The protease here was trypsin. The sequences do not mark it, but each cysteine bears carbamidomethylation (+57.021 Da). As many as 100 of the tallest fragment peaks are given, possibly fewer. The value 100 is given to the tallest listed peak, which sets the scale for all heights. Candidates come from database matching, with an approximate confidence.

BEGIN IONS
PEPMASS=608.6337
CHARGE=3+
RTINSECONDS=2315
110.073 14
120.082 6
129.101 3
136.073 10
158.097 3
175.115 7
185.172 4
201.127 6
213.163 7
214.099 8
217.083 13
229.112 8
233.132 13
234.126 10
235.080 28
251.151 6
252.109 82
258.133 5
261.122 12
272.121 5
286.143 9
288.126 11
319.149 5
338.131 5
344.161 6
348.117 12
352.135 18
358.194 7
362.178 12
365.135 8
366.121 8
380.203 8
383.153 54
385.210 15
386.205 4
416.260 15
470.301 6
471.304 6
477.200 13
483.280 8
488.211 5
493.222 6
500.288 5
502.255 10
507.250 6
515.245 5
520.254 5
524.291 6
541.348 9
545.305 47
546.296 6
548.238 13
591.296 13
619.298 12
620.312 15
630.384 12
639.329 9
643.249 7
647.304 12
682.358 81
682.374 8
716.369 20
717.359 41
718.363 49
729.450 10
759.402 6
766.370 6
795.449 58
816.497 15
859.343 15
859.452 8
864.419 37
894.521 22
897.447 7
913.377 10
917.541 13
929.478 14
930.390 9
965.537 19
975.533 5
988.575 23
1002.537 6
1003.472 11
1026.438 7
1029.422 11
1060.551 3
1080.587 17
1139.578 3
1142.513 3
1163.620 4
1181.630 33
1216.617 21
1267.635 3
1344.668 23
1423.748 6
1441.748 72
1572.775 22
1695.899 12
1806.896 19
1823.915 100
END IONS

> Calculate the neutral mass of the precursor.
1822.879 Da; that is (m/z − 1.00728) times 3.

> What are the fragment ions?
416.260 [y3], 545.305 [y4], 682.358 [y5], 795.449 [y6], 894.521 [y7], 965.537 [y8], 483.280 [y8^2], 1080.587 [y9], 1181.630 [y10], 1344.668 [y11], 1441.748 [y12], 1572.775 [y13], 252.109 [b2], 383.153 [b3], 859.343 [b7], 930.390 [b8], 1142.513 [b10], 1163.620 [y10-H2O], 1423.748 [y12-H2O], 235.080 [b2-NH3], 365.135 [b3-H2O], 366.121 [b3-NH3], 217.083 [internal TD], 251.151 [internal LH], 261.122 [internal PY], 286.143 [internal DAV], 477.200 [internal PYTD], 548.238 [internal PYTDA], 647.304 [internal PYTDAV], 110.073 [imm H], 136.073 [imm Y]

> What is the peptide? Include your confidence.
NHMPYTDAVLHEIQR - 0.99

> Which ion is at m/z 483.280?
The m/z 483.280 peak is y8^2, meaning the last 8 residues (AVLHEIQR), charge 2+.

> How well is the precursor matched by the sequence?
theoretical_mz=608.6334; error=+0.4 ppm.